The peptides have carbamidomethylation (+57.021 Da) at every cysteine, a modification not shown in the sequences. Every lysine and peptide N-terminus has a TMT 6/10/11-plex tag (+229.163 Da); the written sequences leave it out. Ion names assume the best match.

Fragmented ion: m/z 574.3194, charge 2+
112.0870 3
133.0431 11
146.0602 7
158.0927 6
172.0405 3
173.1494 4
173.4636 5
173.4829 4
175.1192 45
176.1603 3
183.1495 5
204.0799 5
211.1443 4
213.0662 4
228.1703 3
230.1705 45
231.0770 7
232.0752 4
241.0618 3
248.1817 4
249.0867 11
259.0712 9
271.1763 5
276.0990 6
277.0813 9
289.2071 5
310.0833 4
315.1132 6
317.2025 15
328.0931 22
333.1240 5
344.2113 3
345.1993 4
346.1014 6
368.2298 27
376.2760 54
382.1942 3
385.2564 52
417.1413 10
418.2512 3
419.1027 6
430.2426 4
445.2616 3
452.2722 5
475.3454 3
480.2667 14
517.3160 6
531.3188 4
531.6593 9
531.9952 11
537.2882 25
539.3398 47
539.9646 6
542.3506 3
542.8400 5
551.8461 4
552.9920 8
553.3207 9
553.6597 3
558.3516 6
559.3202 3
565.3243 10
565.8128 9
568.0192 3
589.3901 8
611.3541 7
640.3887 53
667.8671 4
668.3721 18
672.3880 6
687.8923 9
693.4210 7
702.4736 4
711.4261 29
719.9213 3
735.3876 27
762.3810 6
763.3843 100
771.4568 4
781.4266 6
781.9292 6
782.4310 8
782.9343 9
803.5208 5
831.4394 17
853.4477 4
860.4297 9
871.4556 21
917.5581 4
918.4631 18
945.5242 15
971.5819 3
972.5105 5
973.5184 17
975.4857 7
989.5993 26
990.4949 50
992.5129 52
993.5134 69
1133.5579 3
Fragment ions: 175.1192 is y1 +R | 385.2564 is y3 +PL | 611.3541 is y5 +PE | 668.3721 is y6 +G | 831.4394 is y7 +Y | 317.2025 is b1 +S | 480.2667 is b2 +Y | 537.2882 is b3 +G | 763.3843 is b5 +PE | 860.4297 is b6 +P | 973.5184 is b7 +L | 158.0927 is y1-NH3 | 271.1763 is y2-NH3 | 368.2298 is y3-NH3 | 289.2071 is a1 | 452.2722 is a2 | 735.3876 is a5 | 945.5242 is a7 | 112.0870 is imm R-NH3 | 230.1705 is cleaved tag
Proposed peptide: SYGPEPLR
Reliability: 99%
Other candidates: none close
Elemental formula: C49[13C]4H83N12[15N]O15; Monoisotopic mass: 1146.6236 Da; Precursor error: +0.6 ppm; Bonds covered: 6 of 7; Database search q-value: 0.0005; Species: Chlamydomonas reinhardtii; Order not fixed by the main ion series: P4-E5

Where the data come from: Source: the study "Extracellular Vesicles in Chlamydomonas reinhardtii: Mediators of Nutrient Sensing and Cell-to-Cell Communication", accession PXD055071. Sampled organism(s): Chlamydomonas reinhardtii. Conditions of this sample: material: extracellular vesicles from culture medium. The protease here was trypsin. MS instrument: Orbitrap Fusion | fragmentation: HCD.